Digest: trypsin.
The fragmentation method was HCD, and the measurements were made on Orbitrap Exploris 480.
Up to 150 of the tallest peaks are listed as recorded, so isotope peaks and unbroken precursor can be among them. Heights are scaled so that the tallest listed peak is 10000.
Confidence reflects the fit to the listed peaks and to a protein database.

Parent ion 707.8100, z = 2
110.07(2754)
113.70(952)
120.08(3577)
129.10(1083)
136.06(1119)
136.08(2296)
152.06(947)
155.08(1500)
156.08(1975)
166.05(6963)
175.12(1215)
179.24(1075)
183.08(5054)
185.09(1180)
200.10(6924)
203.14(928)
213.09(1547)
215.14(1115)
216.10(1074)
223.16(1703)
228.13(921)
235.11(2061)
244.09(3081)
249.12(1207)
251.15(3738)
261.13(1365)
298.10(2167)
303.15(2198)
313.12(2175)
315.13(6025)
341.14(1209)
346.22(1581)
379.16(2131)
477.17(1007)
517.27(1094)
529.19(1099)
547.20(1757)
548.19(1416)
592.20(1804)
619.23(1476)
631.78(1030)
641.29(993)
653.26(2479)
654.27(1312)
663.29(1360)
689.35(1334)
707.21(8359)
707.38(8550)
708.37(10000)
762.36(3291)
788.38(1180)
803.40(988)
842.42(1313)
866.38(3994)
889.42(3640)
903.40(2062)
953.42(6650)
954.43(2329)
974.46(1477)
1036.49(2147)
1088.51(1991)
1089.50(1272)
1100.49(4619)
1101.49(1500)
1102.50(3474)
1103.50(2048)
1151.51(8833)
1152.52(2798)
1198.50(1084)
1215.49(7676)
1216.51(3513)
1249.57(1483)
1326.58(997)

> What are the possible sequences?
AQDFSGRPQDFM(+15.99) - high, 99%

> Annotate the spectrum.
120.08 is imm. F, 166.05 is y1, 183.08 is b2-NH3, 200.10 is b2, 216.10 is int. QD-CO, 235.11 is int. FS, 244.09 is int. QD, 249.12 is y2-CH4SO, 298.10 is b3-NH3, 313.12 is y2, 315.13 is b3, 653.26 is y5, 654.27 is y5 M+1, 663.29 is y11-H2O 2+, 762.36 is b7, 866.38 is y7, 889.42 is y8-CH4SO, 953.42 is y8, 954.43 is y8 M+1, 1036.49 is y9-CH4SO, 1100.49 is y9, 1101.49 is y9 M+1, 1102.50 is b10, 1103.50 is b10 M+1, 1151.51 is y10-CH4SO, 1152.52 is y10-CH4SO M+1, 1249.57 is b11

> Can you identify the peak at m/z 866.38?
For m/z 866.38, the assignment is y7: the last 7 residues (GRPQDFM), charge 1+.